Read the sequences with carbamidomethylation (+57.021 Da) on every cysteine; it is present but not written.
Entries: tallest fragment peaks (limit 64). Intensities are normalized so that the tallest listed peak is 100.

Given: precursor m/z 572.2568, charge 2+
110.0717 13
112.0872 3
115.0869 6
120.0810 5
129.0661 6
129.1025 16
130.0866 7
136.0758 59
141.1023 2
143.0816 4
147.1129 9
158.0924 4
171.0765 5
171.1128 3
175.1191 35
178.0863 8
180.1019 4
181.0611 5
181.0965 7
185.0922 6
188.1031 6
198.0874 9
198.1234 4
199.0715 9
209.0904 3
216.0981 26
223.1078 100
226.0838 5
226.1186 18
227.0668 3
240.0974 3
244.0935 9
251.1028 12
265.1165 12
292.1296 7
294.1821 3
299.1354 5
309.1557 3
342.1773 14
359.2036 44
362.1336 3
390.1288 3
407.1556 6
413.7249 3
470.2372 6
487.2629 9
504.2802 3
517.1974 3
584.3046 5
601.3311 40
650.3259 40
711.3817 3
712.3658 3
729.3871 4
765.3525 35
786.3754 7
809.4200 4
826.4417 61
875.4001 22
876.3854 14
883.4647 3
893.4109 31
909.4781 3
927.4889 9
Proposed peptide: SYQDYQPSR
Match confidence: 99%
Modifications: none; Error: -0.2 ppm; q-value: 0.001; Measured neutral mass: 1142.499 Da
Marked peaks:
175.1191 y1
359.2036 y3
487.2629 y4
650.3259 y5
765.3525 y6
893.4109 y7
251.1028 b2
158.0924 y1-NH3
342.1773 y3-NH3
470.2372 y4-NH3
875.4001 y7-H2O
876.3854 y7-NH3
362.1336 b3-NH3
223.1078 a2
185.0922 int. PS
198.1234 int. QP-CO
216.0981 int. QD-CO
226.1186 int. QP
244.0935 int. QD
292.1296 int. YQ
407.1556 int. YQD
112.0872 imm. R-NH3
136.0758 imm. Y

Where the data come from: Species listed for the study: Spodoptera frugiperda and Trichoplusia ni. Sample conditions: strain: Sf21; material: cells; extract: tryptic peptides, high pH reversed-phase prefractionated; method: MaxQuant Andromeda peak list, HCD FTMS. Digestion of the proteins employed trypsin. Processing: isotope clusters collapsed and converted to charge 1; other peaks left as measured.